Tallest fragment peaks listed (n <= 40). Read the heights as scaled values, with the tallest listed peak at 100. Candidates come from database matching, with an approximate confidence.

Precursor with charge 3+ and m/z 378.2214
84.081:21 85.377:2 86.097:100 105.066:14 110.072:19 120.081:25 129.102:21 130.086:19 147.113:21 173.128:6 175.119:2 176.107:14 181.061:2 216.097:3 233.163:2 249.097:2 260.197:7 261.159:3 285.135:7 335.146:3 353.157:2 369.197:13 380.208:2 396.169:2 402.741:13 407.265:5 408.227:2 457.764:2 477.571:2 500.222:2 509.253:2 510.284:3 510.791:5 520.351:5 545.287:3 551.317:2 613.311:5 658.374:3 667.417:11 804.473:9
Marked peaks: immonium L/I at 86.097 | immonium F at 120.081 | immonium K-NH3 at 84.081 | y1-H2O at 129.102 | y1 at 147.113 | y1-NH3 at 130.086 | immonium H at 110.072 | y6²⁺ at 402.741 | y5 at 667.417 | y6 at 804.473 | y2 at 260.197 | internal HF at 285.135 | a2 at 173.128 | y4 at 520.351 | b5 at 613.311 | y3 at 407.265 | internal SQ at 216.097 | internal FL at 261.159 | y8²⁺ at 510.284 | internal HFLF at 545.287 | internal SQH-H2O at 335.146 | internal SQH at 353.157 | internal FLF at 408.227 | internal SQHF at 500.222 | internal FL-CO at 233.163
Proposed peptides:
1. LSQHFLFLK (prob. 0.99)
PTMs: none
Theoretical neutral mass: 1131.6441 Da
Explained intensity: 82%
Bonds covered: 7 of 8
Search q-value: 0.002
Source protein: N-terminal acetyltransferase A complex subunit NAT1 (NAT1, P12945)
Protein positions: 390-398
Taxon: Saccharomyces cerevisiae
Neutral mass: 1131.642 Da
Residues whose order the peaks leave open: S2-Q3

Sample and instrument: Organism of origin: Saccharomyces cerevisiae. IgG affinity purification of protein A-tagged NAT subunits with ribosomes; overnight trypsin digestion; nanoLC C18 50 cm column, 98 min gradient; Q Exactive Plus, positive mode, Top20 data-dependent HCD. Sample details: strain: BY4741; material: cells; genotype: ARD1-protein A tagged; treatment: bait Ard1p (NatA); extract: IgG affinity purification of translating ribosomes (sel-TRAP). The proteins underwent trypsin digestion. Peptides were fragmented with HCD.